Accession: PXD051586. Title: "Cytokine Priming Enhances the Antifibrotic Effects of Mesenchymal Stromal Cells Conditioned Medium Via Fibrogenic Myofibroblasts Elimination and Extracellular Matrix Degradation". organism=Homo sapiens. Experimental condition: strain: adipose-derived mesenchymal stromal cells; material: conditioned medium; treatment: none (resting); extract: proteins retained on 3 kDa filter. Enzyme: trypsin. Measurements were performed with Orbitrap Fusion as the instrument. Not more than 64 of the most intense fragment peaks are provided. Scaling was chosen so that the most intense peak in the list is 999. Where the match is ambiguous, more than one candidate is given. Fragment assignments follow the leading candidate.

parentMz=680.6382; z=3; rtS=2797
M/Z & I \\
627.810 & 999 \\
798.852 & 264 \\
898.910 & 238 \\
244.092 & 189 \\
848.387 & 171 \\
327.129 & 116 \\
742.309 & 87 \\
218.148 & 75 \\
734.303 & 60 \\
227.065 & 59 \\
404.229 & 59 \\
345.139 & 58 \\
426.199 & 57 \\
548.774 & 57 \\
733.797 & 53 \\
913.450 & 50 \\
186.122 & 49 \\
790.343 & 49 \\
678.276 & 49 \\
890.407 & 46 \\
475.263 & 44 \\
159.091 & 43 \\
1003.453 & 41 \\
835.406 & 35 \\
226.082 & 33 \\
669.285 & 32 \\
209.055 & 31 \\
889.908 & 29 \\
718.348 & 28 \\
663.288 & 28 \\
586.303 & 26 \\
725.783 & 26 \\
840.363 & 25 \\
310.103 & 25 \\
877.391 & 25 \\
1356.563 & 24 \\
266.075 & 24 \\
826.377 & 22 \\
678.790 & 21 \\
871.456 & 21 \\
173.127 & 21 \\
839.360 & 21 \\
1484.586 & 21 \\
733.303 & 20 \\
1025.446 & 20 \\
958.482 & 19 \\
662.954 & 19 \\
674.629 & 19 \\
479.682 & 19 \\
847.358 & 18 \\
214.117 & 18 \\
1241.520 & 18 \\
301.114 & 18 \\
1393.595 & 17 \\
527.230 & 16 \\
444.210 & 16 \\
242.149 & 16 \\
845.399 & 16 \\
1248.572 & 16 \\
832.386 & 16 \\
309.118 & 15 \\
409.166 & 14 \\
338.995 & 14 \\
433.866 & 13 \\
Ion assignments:
y2 +AK 218.148
y3 +W 404.229
y4 +A 475.263
y6 +NE 718.348
y7 +N 832.386
y9 +GN 1003.453
y11 +TD[+21.9819] 1241.520
y12²⁺ +N 678.276
y13²⁺ +Q 742.309
y14²⁺ +I 798.852
y15²⁺ +V 848.387
y16²⁺ +T 898.910
b2 +DQ 244.092
b3 +T 345.139
b4 +V 444.210
y5-H2O 586.303
y13-H2O²⁺ 733.303
y13-NH3²⁺ 733.797
y14-NH3²⁺ 790.343
y16-H2O²⁺ 889.908
y16-NH3²⁺ 890.407
b2-H2O 226.082
b2-NH3 227.065
b3-H2O 327.129
b4-H2O 426.199
p-H2O³⁺ 674.629
int(IQ) 242.149
imm. W 159.091
y13-NH3²⁺ 13C 734.303
Assignment: DQTVIQNTDGNNNEAWAK + a sodium ion in place of a proton (+21.982 Da) (site open) 0.90
Protein match: Serotransferrin (TF, Q29443)